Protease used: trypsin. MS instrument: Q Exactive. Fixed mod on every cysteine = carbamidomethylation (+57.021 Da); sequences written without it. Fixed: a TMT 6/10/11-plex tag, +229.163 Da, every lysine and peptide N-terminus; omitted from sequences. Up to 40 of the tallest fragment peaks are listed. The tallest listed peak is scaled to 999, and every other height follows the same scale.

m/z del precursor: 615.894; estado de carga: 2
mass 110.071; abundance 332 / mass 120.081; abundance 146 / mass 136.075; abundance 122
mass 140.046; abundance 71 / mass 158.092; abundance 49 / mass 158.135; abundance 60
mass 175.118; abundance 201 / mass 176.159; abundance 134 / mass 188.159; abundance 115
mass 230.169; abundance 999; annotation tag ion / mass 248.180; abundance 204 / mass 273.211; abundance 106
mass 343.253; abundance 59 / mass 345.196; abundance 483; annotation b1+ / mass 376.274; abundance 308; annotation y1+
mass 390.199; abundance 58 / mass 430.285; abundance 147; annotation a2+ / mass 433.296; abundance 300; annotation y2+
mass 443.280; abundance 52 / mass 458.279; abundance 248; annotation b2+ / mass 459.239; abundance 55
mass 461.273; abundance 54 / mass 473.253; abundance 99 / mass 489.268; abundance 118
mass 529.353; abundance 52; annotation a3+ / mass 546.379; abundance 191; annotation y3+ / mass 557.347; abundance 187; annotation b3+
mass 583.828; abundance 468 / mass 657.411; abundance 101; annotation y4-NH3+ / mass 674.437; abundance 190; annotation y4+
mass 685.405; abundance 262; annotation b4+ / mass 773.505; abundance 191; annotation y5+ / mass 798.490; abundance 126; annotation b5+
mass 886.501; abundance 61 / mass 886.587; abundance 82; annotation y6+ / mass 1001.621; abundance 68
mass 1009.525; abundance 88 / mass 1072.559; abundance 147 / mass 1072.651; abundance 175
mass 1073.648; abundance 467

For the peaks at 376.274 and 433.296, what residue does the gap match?
The interval measures 57.022 and matches glycine (G), residue mass 57.021.

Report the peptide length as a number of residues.
The peptide has 7 residues.

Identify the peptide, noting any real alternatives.
DIVQLGK 0.99

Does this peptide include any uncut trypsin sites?
Count: 0.

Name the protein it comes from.
AAA+ ATPase domain-containing protein (NEMVEDRAFT_v1g175144, A7SWW2), residues 577 to 583.